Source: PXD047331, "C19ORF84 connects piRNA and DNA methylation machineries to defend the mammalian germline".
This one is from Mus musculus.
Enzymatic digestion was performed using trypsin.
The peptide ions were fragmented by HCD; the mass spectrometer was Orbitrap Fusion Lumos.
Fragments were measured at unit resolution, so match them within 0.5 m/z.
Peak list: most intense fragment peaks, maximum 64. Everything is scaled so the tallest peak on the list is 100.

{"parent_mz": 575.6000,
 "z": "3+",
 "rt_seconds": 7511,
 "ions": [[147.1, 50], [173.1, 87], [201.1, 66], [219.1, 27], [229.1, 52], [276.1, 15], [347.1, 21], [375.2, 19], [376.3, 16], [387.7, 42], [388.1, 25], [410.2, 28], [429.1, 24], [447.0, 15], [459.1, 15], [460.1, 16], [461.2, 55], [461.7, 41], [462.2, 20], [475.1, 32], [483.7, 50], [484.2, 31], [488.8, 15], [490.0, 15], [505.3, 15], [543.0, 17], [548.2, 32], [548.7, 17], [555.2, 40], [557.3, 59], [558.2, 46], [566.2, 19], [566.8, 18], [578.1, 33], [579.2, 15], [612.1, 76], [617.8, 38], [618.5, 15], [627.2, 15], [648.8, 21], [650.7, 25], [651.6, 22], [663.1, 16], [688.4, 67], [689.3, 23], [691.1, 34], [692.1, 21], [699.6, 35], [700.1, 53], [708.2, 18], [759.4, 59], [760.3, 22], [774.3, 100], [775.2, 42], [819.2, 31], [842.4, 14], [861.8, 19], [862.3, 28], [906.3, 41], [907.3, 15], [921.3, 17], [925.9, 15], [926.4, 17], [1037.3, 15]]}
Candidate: WM[Oxidation]EDIQM[Oxidation]AIDLAEK
Estimated probability: 0.99
Other possibilities: nothing close
Molecular formula: C74H117N17O26S2; Calculated mass: 1723.7797 Da; Precursor error: -0.9 ppm; Explained intensity: 26%; Bonds covered: 9 of 13; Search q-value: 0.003; Protein: FERM, ARHGEF and pleckstrin domain-containing protein 1 (Farp1, F8VPU2); Residues: 850-863; Species: Mus musculus; Observed mass: 1723.778 Da; Order not fixed by the main ion series: W1-D4, I9-D10
Labelled peaks: 147.1 = y1; 276.1 = y2; 347.1 = y3; 460.1 = y4; 483.7 = b7^2+; 566.8 = b9-18^2+; 578.1 = b4; 579.2 = b4 iso1; 688.4 = y6; 689.3 = y6 iso1; 691.1 = b5; 759.4 = y7; 760.3 = y7 iso1; 819.2 = b6; 906.3 = y8; 907.3 = y8 iso1; 1037.3 = b8